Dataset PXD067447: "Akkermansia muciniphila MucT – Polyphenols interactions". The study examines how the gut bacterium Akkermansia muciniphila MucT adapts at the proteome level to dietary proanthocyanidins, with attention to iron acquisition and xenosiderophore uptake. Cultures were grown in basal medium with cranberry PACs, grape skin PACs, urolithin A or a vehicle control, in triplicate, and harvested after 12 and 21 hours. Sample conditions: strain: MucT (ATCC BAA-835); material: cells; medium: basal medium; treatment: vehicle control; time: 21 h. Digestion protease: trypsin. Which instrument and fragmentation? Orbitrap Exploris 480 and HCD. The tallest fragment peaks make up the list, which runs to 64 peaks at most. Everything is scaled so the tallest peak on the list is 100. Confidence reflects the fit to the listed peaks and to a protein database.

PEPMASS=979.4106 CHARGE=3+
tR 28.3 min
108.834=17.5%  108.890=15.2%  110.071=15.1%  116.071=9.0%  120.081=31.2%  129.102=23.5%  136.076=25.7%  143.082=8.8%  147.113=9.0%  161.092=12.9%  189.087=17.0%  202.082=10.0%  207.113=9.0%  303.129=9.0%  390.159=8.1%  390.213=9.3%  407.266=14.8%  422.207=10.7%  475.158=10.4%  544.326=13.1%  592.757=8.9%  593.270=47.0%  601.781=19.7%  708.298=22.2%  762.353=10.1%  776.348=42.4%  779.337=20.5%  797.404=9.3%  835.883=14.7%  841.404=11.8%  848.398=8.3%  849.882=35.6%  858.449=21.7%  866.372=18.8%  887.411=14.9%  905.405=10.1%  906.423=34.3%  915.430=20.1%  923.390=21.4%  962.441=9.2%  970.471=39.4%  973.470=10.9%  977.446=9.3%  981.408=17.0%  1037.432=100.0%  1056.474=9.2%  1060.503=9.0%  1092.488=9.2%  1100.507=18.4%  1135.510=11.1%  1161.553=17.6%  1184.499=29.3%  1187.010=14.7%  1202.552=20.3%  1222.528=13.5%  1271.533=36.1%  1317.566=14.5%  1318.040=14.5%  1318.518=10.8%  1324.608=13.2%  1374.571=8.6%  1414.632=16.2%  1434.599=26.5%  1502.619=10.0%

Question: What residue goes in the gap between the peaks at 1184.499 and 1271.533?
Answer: The difference is 87.034, which corresponds to serine (S), residue mass 87.032.

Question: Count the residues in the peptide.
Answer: Its length is 30 residues.

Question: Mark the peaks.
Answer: 147.113 = y(1) +K; 422.207 = y(4) +GSM; 593.270 = y(6) +GN; 708.298 = y(7) +D; 779.337 = y(8) +A; 866.372 = y(9) +S; 923.390 = y(10) +G; 1037.432 = y(12) +GG; 1184.499 = y(13) +F; 592.757 = y(13)++; 1271.533 = y(14) +S; 1434.599 = y(15) +Y; 962.441 = y(19)++; 1056.474 = y(21)++ +ST; 1135.510 = y(23)++ +SA; 1187.010 = y(24)++ +C; 1222.528 = y(25)++ +A; 1317.566 = y(27)++ +SC; 1374.571 = y(28)++ +N; 189.087 = b(2) +ST; 303.129 = b(3) +N; 390.159 = b(4) +S; 1502.619 = b(15); 129.102 = y(1)-H2O; 475.158 = b(5)-H2O; 161.092 = a(2); 202.082 = int NS; 120.081 = immonium F; 136.076 = immonium Y

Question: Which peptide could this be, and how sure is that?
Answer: STNSCACSASTDKFVYSFGGGSADGNGSMK
Match confidence: 99%
Could also be: n/a

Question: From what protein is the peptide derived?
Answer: Pyruvate, phosphate dikinase (Amuc_1974, B2UNS1), residues 2 to 31.

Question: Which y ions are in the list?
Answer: y1, y4, y6, y7, y8, y9, y10, y12, y13, y14, y15, y19, y21, y23, y24, y25, y27 and y28.

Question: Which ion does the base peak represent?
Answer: What appears at m/z 1037.432 is y(12), namely the last 12 residues (GGGSADGNGSMK), charge 1+.

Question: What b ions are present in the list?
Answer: b2, b3, b4 and b15.